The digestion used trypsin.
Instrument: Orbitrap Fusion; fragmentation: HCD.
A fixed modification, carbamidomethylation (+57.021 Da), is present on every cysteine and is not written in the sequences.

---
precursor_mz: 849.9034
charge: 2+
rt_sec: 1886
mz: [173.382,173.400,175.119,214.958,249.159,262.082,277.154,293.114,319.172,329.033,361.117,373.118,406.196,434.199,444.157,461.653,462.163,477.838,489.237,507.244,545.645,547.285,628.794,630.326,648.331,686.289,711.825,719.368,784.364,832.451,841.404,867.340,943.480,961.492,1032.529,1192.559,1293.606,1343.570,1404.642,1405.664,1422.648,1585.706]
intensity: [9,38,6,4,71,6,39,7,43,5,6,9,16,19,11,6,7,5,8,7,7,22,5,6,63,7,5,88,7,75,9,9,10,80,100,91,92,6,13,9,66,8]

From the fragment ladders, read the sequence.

Precursor: m/z 849.9034; charge: 2+; neutral mass: 1697.792 Da.

From the C-terminus, the y series, with water plus one proton (19.018) as its origin:
y1 175.119: +156.101 = R
y3 319.172: +144.053 = a gap that may be G + S (this step gives no order)
y4 434.199: +115.027 = D
y5 547.285: +113.086 = L/I
y6 648.331: +101.046 = T
y7 719.368: +71.037 = A
y8 832.451: +113.083 = L/I
y9 961.492: +129.041 = E
y10 1032.529: +71.037 = A
y11 1192.559: +160.030 = C(+57.02)
y12 1293.606: +101.047 = T
y13 1422.648: +129.042 = E
y14 1585.706: +163.058 = Y
MH+ - last y ion: 113.09 = L/I

In the b series, reading runs from the N-terminus and begins at a proton (1.007):
b2 277.154: +276.147 = a gap that may be L/I + Y (this step gives no order)
b3 406.196: +129.042 = E
b4 507.244: +101.048 = T

The steps fix LYETCAELATLD<gap 144.053>R, where a mass stands for residues that they leave open. Each L may be isoleucine.

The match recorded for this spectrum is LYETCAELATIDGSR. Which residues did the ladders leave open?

Gap 144.053 -> GS (144.053)
The peptide's calculated mass is 1697.793 Da.

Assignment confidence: confident
Peak annotations: 175.119 y1; 249.159 a2; 277.154 b2; 293.114 int(YE); 319.172 y3; 361.117 int(CAE); 406.196 b3; 434.199 y4; 462.163 int(ETCA); 489.237 b4-H2O; 507.244 b4; 547.285 y5; 630.326 y6-H2O; 648.331 y6; 711.825 y13^2+; 719.368 y7; 832.451 y8; 943.480 y9-H2O; 961.492 y9; 1032.529 y10; 1192.559 y11; 1293.606 y12; 1404.642 y13-H2O; 1422.648 y13; 1585.706 y14